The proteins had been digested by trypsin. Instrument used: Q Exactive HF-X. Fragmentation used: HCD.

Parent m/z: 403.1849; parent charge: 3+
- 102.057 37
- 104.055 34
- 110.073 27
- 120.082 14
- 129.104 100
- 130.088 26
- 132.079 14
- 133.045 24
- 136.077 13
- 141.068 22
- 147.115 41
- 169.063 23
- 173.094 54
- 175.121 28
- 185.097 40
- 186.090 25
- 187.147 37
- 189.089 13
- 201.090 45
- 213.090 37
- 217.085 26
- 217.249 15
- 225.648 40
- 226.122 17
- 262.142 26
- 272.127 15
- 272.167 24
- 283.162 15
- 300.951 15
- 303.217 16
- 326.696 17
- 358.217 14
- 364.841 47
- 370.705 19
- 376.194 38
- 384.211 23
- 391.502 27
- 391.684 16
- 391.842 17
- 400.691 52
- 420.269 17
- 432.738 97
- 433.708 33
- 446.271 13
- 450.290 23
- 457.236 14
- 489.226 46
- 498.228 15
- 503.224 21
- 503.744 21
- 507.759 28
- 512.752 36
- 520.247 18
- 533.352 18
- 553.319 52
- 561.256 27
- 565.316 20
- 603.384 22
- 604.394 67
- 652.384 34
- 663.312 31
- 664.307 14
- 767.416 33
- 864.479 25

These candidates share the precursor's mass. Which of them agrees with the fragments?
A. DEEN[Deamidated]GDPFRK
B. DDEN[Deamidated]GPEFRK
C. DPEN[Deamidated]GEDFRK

Option C, DPEN[Deamidated]GEDFRK. Matched b and y fragment ions: 4 for A, 4 for B and 10 for C.

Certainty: 99%
Fragment assignments: 102.057 = E immonium, 120.082 = F immonium, 129.104 = y1-H2O, 130.088 = y1-NH3, 147.115 = y1, 185.097 = a2, 213.090 = b2, 225.648 = y3 2+, 283.162 = y4 2+, 303.217 = y2, 364.841 = y9 3+, 376.194 = y6 2+, 433.708 = y7 2+, 450.290 = y3, 489.226 = y8-H2O 2+, 498.228 = y8 2+, 565.316 = y4